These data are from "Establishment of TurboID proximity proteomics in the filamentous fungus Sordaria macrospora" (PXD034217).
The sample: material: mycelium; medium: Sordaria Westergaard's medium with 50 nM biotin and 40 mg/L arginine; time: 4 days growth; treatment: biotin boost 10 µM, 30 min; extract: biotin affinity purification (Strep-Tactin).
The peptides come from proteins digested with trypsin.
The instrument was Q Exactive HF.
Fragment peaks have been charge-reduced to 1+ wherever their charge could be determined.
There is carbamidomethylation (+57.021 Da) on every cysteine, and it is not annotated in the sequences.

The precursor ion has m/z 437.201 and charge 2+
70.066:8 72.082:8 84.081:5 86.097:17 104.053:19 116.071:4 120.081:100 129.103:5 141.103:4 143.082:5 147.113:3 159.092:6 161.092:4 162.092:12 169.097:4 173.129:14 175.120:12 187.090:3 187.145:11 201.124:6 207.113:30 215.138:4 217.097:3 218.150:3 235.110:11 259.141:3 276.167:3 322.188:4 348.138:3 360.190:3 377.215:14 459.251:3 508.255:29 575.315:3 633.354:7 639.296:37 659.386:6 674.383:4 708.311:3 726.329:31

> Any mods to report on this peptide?
None.

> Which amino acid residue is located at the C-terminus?
Arginine [R].

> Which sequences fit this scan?
1. FSMMTTR	0.99

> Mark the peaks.
imm(M) (104.053) | imm(F) (120.081) | y_1 (175.120) | a_2 (207.113) | b_2-H2O (217.097) | b_2 (235.110) | y_2-NH3 (259.141) | y_2 (276.167) | b_3-H2O (348.138) | y_3-NH3 (360.190) | y_3 (377.215) | y_4 (508.255) | y_5 (639.296) | y_6-H2O (708.311) | y_6 (726.329)